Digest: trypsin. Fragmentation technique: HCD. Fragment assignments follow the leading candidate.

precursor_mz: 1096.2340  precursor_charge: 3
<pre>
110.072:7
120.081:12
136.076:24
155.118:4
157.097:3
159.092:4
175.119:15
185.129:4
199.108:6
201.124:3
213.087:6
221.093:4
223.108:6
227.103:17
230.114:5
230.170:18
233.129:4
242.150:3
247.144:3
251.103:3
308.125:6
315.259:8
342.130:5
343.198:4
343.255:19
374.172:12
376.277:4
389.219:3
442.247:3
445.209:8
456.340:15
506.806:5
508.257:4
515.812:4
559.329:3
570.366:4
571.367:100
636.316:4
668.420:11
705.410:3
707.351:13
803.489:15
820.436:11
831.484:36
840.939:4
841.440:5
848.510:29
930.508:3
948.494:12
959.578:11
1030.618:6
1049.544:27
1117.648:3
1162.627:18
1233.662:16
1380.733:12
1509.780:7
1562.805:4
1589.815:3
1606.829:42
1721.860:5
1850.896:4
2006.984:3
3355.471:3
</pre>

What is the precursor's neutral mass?
3285.680 Da, i.e. (m/z − 1.00728) × 3.

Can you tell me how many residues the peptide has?
Its length is 27 residues.

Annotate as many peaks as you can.
y1 +R at 175.119, y4 +TTM at 508.257, y5 +Q at 636.316, y6 +A at 707.351, y7 +L at 820.436, y8 +Q at 948.494, y9 +T at 1049.544, y10 +I at 1162.627, y11 +A at 1233.662, y12 +F at 1380.733, y13 +E at 1509.780, y14 +P at 1606.829, y15 +D at 1721.860, y16 +E at 1850.896, y18 +GV at 2006.984, b6 at 959.578, b7 +A at 1030.618, b7^2 at 515.812, b8 +S at 1117.648, b8^2 at 559.329, b13^2 at 840.939, y14-NH3 at 1589.815, b7-H2O^2 at 506.806, internal GV at 157.097, internal AI at 185.129, internal PE-CO at 199.108, internal DP at 213.087, internal YG at 221.093, internal SY-CO at 223.108, internal PE at 227.103, internal TQ at 230.114, internal QL at 242.150, internal SY at 251.103, internal SYG at 308.125, internal EDP at 342.130, internal ITQ at 343.198, internal PEF at 374.172, internal PEFA at 445.209, imm F at 120.081, imm Y at 136.076, whole tag at 230.170, b13^2 isotope at 841.440

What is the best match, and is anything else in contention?
* IIDPYK[TMT6plex]ASYGVEDPEFAITQLAQTTMR - 0.99

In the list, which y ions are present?
y1, y4, y5, y6, y7, y8, y9, y10, y11, y12, y13, y14, y15, y16 and y18.

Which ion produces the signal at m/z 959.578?
You are looking at b6 at m/z 959.578, which corresponds to the first 6 residues (IIDPYK), charge 1+.

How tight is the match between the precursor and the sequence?
The m/z calculates to 1096.2337, so the error is +0.2 ppm.